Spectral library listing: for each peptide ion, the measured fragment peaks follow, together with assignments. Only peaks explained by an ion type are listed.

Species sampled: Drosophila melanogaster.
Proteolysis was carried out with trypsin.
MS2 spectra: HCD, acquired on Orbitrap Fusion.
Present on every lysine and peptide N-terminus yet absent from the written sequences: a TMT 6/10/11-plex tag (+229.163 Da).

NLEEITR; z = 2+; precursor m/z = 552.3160
157.109 16 y1-H2O
158.093 148 y1-NH3
175.119 615 y1
187.144 15 int. IT-CO
197.129 19 int. IT-H2O
215.139 60 int. IT
230.170 313 tag ion
241.082 22 int. EE-H2O
243.134 47 int. LE
259.093 37 int. EE
259.140 251 y2-NH3
276.167 86 y2
316.218 77 a1
344.213 286 b1
372.177 65 int. LEE
372.224 40 y3-NH3
389.251 242 y3
429.303 92 a2
457.298 240 b2
500.283 21 y4-H2O
518.294 218 y4
543.312 81 prec-H2O 2+
543.805 102 prec-NH3 2+
558.345 74 a3
586.341 497 b3
629.327 18 y5-H2O
647.337 91 y5
687.389 189 a4
697.374 18 b4-H2O
698.355 32 b4-NH3
715.384 999 b4
760.421 140 y6
800.473 70 a5
828.468 230 b5
901.521 17 a6
911.506 24 b6-H2O
929.517 43 b6
Chance of being right: 99%

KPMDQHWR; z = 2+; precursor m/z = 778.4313
158.092 34 y1-NH3
159.092 57 W immonium
175.119 314 y1
230.170 578 tag ion
266.124 46 int. QH
324.145 43 int. HW
344.171 77 y2-NH3
361.198 125 y2
452.203 41 int. QHW
465.777 242 b4 2+
481.230 82 y3-NH3
498.257 87 y3
529.807 134 b5 2+
559.433 280 a1
587.427 648 b1
598.336 204 b6 2+
608.305 103 y4-H2O
609.245 96 int. PMDQH
609.289 94 y4-NH3
626.315 999 y4
691.380 31 b7 2+
724.315 35 y5-NH3
741.343 42 y5
769.425 44 prec-H2O 2+
769.919 167 prec-NH3 2+
795.324 56 int. PMDQHW
815.521 33 b3
930.548 506 b4
952.409 123 y7-NH3
969.435 482 y7
1058.607 114 b5
1167.670 36 a6
1195.668 53 b6
Chance of being right: 99%